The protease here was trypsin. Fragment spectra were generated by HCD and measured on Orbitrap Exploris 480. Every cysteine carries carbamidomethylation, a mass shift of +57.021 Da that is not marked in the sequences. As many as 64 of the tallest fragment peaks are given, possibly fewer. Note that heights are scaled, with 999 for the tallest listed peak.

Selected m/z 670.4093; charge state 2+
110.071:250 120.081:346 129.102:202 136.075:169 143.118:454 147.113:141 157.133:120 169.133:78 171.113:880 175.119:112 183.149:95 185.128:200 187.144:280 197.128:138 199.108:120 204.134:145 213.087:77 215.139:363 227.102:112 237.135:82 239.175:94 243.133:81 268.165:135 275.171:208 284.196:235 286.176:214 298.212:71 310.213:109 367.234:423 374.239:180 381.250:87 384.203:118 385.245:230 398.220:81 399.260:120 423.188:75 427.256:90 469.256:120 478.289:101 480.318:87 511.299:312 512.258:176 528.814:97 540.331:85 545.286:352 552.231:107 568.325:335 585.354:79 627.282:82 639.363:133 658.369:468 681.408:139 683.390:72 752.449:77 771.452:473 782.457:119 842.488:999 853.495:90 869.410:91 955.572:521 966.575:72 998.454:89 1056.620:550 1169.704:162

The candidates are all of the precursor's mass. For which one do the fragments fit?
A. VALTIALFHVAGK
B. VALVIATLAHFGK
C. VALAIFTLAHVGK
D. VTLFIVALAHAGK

Selected: A, VALTIALFHVAGK.

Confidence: 0.99
Peaks accounted for:
842.488: y8
171.113: b2
1056.620: y10
955.572: y9
771.452: y7
658.369: y6
143.118: a2
367.234: b4-H2O
215.139: int. LT
120.081: imm F
511.299: y5
187.144: int. LT-CO
110.071: imm H
284.196: b3
385.245: b4
286.176: int. ALT
275.171: y3
129.102: y1-H2O
185.128: int. AL
374.239: y4
1169.704: y11
204.134: y2
147.113: y1
197.128: int. LT-H2O
268.165: int. ALT-H2O
157.133: int. AL-CO
399.260: int. ALTI
469.256: int. ALFH
384.203: int. FHV
478.289: y9++
528.814: y10++
480.318: b5-H2O
237.135: int. HV
398.220: int. LFH
585.354: y11++
966.575: b9
298.212: int. IAL